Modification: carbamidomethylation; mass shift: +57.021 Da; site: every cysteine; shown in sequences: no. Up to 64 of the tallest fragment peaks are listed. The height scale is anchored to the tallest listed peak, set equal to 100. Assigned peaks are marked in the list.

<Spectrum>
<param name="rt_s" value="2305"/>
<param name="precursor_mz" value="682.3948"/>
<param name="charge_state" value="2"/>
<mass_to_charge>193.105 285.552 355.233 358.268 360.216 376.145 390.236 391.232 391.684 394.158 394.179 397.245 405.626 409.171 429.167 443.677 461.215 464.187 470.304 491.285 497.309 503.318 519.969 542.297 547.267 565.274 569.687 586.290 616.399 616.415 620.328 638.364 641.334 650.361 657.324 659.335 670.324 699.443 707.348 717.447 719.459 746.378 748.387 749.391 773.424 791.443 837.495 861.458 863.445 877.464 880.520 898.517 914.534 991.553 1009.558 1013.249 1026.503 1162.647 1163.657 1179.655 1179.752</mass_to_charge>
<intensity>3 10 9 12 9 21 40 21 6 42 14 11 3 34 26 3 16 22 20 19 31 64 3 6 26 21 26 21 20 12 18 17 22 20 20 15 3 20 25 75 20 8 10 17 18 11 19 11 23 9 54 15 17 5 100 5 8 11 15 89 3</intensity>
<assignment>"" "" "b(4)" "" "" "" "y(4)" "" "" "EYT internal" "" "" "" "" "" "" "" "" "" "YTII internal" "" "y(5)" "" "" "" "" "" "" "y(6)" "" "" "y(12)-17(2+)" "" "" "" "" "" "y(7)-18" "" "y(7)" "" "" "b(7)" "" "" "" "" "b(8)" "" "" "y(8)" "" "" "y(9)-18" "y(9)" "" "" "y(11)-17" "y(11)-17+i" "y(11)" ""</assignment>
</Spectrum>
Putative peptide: ALGIEYTIISVGK (confident)
Modified residues: none
Elemental formula: C63H106N14O19
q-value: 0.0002
Protein match: F-ATPase gamma subunit (LOC104212794, A0A1U7VDR1)
Protein positions: 163-175
Order not shown by the fragments: A1-L2, G3-I4, S10-K13

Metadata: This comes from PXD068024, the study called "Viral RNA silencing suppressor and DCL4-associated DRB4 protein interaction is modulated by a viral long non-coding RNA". The sample was taken from Nicotiana benthamiana. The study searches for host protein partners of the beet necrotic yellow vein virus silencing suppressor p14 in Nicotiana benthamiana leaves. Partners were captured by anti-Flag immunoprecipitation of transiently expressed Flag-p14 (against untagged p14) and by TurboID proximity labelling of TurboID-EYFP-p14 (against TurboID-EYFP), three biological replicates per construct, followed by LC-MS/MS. Sample conditions: material: leaf; treatment: TurboID-EYFP-p14 (bait); extract: streptavidin enrichment of biotinylated proteins; dose: 200 µM biotin; time: 40 h post-infiltration plus 6 h biotin; method: timsTOF Pro 2, DDA. Digestion protease: trypsin.